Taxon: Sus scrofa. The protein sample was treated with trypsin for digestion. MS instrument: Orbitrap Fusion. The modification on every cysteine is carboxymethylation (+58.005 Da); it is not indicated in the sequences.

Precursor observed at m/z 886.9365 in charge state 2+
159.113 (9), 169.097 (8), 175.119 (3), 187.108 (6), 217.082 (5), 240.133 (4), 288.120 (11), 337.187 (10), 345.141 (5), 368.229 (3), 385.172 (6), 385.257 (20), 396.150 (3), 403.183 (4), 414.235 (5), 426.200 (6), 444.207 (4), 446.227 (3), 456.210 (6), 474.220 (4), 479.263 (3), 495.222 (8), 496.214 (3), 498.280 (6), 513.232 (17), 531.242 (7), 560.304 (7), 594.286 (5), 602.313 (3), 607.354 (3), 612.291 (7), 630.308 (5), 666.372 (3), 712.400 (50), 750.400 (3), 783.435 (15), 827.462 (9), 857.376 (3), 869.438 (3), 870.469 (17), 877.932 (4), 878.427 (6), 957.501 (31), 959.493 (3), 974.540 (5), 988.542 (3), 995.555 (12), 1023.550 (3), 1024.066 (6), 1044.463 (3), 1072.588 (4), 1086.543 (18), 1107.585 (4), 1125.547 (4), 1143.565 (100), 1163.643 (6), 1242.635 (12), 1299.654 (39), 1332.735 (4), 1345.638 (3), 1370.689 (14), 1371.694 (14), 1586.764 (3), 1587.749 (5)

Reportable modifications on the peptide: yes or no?
Negative.

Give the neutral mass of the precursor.
The expression (m/z − 1.00728) × 2 evaluates to 1771.858 Da.

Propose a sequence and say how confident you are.
1. SVSEAGVGESSAPTEPIR: 0.99

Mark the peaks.
159.113	a2
169.097	b2-H2O
175.119	y1
187.108	b2
217.082	int SE
288.120	int SEA
345.141	int SEAG
368.229	y3-NH3
385.172	b4-H2O
385.257	y3
403.183	b4
446.227	a5
456.210	b5-H2O
474.220	b5
513.232	b6-H2O
531.242	b6
602.313	a7
630.308	b7
712.400	y6
783.435	y7
870.469	y8
877.932	precursor-H2O++
878.427	precursor-NH3++
957.501	y9
1086.543	y10
1125.547	y11-H2O
1143.565	y11
1242.635	y12
1299.654	y13
1370.689	y14
1371.694	y14 isotope
1586.764	y16

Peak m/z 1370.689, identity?
For m/z 1370.689, the assignment is y14: the last 14 residues (AGVGESSAPTEPIR), charge 1+.

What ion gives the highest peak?
The ion y11 gives the peak at m/z 1143.565; it corresponds to the last 11 residues (GESSAPTEPIR), charge 1+.

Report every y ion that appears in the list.
y1, y3, y6, y7, y8, y9, y10, y11, y12, y13, y14 and y16.

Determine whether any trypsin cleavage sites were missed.
No site was missed.